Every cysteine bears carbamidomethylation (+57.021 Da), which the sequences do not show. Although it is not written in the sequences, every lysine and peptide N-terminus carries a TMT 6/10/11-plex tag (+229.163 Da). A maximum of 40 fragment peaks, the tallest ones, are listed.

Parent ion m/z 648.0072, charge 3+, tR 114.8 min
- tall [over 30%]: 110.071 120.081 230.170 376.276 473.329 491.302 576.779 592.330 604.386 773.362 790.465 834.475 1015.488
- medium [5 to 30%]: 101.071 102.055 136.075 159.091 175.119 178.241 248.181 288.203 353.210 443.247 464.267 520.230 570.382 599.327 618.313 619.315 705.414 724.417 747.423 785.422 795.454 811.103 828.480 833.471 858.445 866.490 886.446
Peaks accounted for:
| m/z | ion |
|---|---|
| 376.276 | y1 |
| 491.302 | y2 |
| 604.386 | y3 |
| 790.465 | y4 |
| 464.267 | y5++ |
| 773.362 | b5 |
| 886.446 | b6 |
| 1015.488 | b7 |
| 576.779 | b8++ |
| 102.055 | imm. E |
| 110.071 | imm. H |
| 159.091 | imm. W |
| 230.170 | intact tag |
Candidate sequences:
1) NNAEDLEHWLDK - 99%
PTMs: only the fixed ones
Formula: C80[13C]8H134N20[15N]2O27
From protein: Spectrin alpha, erythrocytic 1 (SPTA1, A0ABI7X200)
Position in protein: 685-696
Observed mass: 1941.000 Da
Order taken from the database: N1-D5

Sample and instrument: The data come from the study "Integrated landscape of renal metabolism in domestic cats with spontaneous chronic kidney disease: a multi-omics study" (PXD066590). The sample analysed here came from Felis catus. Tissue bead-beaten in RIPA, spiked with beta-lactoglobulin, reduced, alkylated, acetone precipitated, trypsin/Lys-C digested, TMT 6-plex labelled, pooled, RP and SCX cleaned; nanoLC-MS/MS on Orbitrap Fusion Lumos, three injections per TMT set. Conditions of this sample: material: kidney medulla. Enzymatic digestion was performed using trypsin. The mass spectrometer was Orbitrap Fusion Lumos.